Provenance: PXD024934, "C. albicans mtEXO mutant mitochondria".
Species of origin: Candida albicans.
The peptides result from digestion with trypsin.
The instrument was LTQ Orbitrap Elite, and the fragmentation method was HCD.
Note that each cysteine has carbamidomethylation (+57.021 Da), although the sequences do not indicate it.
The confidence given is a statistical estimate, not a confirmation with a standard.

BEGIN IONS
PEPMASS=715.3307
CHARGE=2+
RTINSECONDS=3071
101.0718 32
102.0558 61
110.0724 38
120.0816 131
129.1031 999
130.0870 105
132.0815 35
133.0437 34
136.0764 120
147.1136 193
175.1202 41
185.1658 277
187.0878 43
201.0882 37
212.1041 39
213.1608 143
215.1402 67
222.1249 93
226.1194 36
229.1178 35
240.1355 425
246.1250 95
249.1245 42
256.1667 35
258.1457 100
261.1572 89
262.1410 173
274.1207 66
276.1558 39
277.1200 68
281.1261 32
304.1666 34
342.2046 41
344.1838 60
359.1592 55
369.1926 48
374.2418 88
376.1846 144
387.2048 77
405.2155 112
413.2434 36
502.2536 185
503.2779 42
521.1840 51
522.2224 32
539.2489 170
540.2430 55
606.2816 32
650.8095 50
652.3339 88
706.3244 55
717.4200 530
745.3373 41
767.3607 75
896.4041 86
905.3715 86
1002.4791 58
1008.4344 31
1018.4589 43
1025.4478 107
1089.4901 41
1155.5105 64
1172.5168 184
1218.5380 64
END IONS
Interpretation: EKFEEDIYNDK, 99%
Theoretical neutral mass: 1428.6409 Da
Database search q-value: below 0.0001
Protein match: NADH dehydrogenase [ubiquinone] 1 alpha subcomplex subunit 13 (CAALFM_C108080CA, A0A1D8PE69)
Observed mass: 1428.647 Da
Residues whose order the peaks leave open: none
Fragment assignments: y1 at 147.11, y2 at 262.14, y3 at 376.18, y4 at 539.25, y5 at 652.33, y6 at 767.36, y7 at 896.40, y8 at 1025.45, y9 at 1172.52, y10++ at 650.81, b2 at 258.15, b3 at 405.22, y1-H2O at 129.10, y1-NH3 at 130.09, y3-NH3 at 359.16, y4-NH3 at 522.22, b2-H2O at 240.14, b3-H2O at 387.20, a1 at 102.06, parent-H2O++ at 706.32, immonium F at 120.08, immonium Y at 136.08
Probable second peptide in the scan: LVEALCNEPEEK (2+), giving b2 at 213.16, y2 at 276.16, b3 at 342.20, b4 at 413.24, y4 at 502.25, y6 at 745.34, y7 at 905.37, y8 at 1018.46, y9 at 1089.49, y10 at 1218.54